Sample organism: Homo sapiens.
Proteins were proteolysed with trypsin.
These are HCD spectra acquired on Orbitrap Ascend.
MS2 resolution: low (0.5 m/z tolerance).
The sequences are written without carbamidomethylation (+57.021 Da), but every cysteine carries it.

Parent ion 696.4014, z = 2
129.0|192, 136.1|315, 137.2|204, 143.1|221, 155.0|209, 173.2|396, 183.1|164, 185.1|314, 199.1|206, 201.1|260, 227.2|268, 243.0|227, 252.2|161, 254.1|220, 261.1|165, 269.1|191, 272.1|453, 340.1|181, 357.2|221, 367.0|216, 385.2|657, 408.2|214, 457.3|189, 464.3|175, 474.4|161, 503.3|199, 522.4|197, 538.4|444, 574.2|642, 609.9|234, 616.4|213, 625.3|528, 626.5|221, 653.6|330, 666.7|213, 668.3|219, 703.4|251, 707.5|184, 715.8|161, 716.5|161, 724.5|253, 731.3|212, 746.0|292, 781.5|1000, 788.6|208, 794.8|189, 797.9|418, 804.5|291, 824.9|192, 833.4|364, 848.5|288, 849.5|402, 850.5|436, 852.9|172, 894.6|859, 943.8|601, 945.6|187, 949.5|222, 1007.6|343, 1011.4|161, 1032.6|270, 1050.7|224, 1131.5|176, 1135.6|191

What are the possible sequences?
EAALILGVSPTANK(+8)
How sure: near certain
Lower-ranked matches: -

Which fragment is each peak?
781.5  y8
894.6  y9
385.2  b4
625.3  y6
272.1  b3
538.4  y5
173.2  a2
1007.6  y10
201.1  b2
724.5  y7
357.2  a4
626.5  y6 13C
254.1  b3-H2O
155.0  y1
269.1  y2
340.1  y3
183.1  b2-H2O

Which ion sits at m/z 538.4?
mz=538.4; ion=y5; description=the last 5 residues (PTANK), charge 1+

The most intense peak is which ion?
The peak at m/z 781.5 is y8: the last 8 residues (GVSPTANK), charge 1+.

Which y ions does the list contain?
y1, y2, y3, y5, y6, y7, y8, y9 and y10.